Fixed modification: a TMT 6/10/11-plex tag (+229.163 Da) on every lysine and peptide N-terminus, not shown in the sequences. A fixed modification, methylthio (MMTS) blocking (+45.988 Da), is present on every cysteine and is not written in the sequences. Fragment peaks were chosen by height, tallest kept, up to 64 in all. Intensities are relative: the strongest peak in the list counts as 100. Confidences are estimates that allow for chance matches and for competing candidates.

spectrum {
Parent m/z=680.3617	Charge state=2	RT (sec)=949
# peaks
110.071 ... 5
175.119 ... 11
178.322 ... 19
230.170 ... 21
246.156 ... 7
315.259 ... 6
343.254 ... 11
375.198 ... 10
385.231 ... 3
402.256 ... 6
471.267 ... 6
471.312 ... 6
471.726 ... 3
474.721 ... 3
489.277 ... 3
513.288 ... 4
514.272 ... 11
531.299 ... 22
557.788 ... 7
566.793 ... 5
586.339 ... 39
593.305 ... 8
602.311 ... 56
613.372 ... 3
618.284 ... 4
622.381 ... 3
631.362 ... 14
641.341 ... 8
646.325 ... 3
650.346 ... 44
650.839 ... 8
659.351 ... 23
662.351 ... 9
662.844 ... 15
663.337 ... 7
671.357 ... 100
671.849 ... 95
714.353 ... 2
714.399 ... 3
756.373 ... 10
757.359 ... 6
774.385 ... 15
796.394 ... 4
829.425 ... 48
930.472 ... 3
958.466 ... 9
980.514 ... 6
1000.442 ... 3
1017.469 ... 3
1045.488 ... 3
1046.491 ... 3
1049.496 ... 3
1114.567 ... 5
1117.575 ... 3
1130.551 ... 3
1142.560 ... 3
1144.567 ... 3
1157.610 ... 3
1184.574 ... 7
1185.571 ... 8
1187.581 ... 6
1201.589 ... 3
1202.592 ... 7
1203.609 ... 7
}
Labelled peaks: y1 +R (175.119), y2 +A (246.156), y3 +R (402.256), y4 +E (531.299), y5 +D (646.325), y6 +Q (774.385), y8 +QD (1017.469), b1 +L (343.254), b2 +Q (471.312), b3 +D (586.339), b4 +Q (714.399), b5 +D (829.425), b6 +E (958.466), b7 +R (1114.567), b7++ (557.788), b8++ +A (593.305), y3-NH3 (385.231), y4-H2O (513.288), y4-NH3 (514.272), y6-H2O (756.373), y6-NH3 (757.359), y8-NH3 (1000.442), a1 (315.259), a6 (930.472), parent-H2O++ (671.357), parent-NH3++ (671.849), tag ion (230.170)
What it could be:
1. LQDQDERAR - 0.99
Molecular formula: C52[13C]4H95N18[15N]O20 | Mass error: -1.2 ppm | Explained intensity: 59% | Backbone bonds with an ion: 8 of 8 | From protein: Histidine-rich calcium-binding protein (Hrc, Q9WVE4) | Protein positions: 486-494 | Residues whose order the peaks leave open: none

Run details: Sample from Mus musculus. Proteins were cut into peptides with trypsin. The instrument used was Orbitrap Fusion Lumos.